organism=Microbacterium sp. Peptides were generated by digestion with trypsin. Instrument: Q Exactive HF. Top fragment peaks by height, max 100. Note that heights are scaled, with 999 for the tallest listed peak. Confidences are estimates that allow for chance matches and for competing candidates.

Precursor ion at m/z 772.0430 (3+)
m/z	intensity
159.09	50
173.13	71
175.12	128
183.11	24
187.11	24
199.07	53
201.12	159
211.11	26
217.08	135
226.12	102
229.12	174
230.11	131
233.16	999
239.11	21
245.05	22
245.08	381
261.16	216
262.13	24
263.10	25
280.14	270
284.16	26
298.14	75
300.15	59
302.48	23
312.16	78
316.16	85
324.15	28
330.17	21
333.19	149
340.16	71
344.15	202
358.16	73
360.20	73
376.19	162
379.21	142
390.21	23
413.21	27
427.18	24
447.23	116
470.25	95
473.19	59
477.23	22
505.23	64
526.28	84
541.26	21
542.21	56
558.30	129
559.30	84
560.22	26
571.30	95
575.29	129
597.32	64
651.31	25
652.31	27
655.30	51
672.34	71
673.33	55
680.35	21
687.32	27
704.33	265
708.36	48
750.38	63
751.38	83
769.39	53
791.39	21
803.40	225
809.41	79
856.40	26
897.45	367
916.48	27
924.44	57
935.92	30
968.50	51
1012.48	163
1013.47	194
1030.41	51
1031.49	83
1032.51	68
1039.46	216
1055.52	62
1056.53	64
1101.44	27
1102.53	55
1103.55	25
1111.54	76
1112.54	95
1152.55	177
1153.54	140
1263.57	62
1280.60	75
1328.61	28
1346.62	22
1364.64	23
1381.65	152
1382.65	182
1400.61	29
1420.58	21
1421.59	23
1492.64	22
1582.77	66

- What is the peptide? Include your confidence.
    FLDEVESITQIDDTHTHWK (0.90)

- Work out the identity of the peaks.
  333.19  y2
470.25  y3
571.30  y4
708.36  y5
809.41  y6
924.44  y7
1039.46  y8
1152.55  y9
1280.60  y10
1381.65  y11
791.39  y13++
261.16  b2
376.19  b3
505.23  b4
1263.57  y10-NH3
1364.64  y11-NH3
233.16  a2
477.23  a4
312.16  internal ESI-H2O
330.17  internal ESI
344.15  internal DEV
358.16  internal LDE
473.19  internal DEVE
159.09  immonium W
1382.65  y11 isotope

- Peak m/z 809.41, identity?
  mz=809.41; ion=y6; description=the last 6 residues (THTHWK), charge 1+